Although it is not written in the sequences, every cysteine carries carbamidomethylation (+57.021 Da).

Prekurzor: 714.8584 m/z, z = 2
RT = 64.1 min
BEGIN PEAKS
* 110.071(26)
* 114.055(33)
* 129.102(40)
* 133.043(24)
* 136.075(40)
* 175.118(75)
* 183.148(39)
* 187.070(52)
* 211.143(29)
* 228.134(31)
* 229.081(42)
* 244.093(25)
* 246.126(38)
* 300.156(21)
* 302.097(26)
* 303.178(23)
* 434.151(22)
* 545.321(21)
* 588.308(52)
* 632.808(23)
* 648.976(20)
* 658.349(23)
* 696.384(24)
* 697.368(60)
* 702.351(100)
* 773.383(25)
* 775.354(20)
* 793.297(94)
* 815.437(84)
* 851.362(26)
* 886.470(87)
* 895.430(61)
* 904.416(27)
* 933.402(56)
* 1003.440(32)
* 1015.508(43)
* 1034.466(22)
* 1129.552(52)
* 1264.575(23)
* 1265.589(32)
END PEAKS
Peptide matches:
1) DALNEALNGEVQR [99%]
Elemental formula: C58H97N19O23
Calculated monoisotopic mass: 1427.7005 Da
Assigned peaks: y(1) 175.12 | b(2) 187.07 | b(3) 300.16 | y(2) 303.18 | y(5) 588.31 | y(6) 702.35 | y(7) 815.44 | y(8) 886.47 | y(9) 1015.51 | y(10) 1129.55

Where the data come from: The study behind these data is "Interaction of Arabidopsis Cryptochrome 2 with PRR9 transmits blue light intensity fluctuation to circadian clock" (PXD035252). Source species: Arabidopsis thaliana. The sample: genotype: PRR9:PRR9-GFP transgenic; material: seedlings; treatment: blue light 40 µmol m-2 s-1; time: 5 h blue light from ZT0 (ZT5); medium: MS medium with 3% sucrose; extract: GFP-Trap immunoprecipitation of PRR9-GFP, on-bead trypsin digest. Proteolysis: trypsin. The fragmentation method was HCD, and the measurements were made on Orbitrap Fusion Lumos.